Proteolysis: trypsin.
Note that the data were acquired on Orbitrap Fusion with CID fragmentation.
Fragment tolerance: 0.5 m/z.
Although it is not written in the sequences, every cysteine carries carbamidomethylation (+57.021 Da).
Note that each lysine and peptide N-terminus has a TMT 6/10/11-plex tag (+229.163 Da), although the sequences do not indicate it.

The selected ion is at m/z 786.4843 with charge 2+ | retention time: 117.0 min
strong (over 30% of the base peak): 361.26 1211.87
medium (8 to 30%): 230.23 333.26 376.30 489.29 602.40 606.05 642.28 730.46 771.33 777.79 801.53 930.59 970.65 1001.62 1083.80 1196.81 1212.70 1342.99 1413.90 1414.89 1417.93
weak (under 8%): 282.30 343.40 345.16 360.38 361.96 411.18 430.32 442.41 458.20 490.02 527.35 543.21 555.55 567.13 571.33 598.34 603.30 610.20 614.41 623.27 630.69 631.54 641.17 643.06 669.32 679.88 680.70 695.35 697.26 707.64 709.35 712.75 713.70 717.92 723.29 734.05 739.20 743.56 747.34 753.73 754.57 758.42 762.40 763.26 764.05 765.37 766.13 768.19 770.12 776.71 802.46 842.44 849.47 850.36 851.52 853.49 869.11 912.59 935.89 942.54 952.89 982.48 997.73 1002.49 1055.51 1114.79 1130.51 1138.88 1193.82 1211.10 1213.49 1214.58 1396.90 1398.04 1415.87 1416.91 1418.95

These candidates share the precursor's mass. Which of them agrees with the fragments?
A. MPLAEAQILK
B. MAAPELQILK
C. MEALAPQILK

Option A: MPLAEAQILK.

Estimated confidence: 99%
Matched peaks:
mz,ion
333.26,a1
361.26,b1
376.30,y1
458.20,b2
489.29,y2
543.21,a3
571.33,b3
602.40,y3
603.30,y3+i
642.28,b4
730.46,y4
743.56,a5
771.33,b5
777.79,p-H2O(2+)
801.53,y5
802.46,y5+i
842.44,b6
930.59,y6
970.65,b7
1001.62,y7
1002.49,y7+i
1083.80,b8
1114.79,y8
1196.81,b9
1211.87,y9
1212.70,y9+i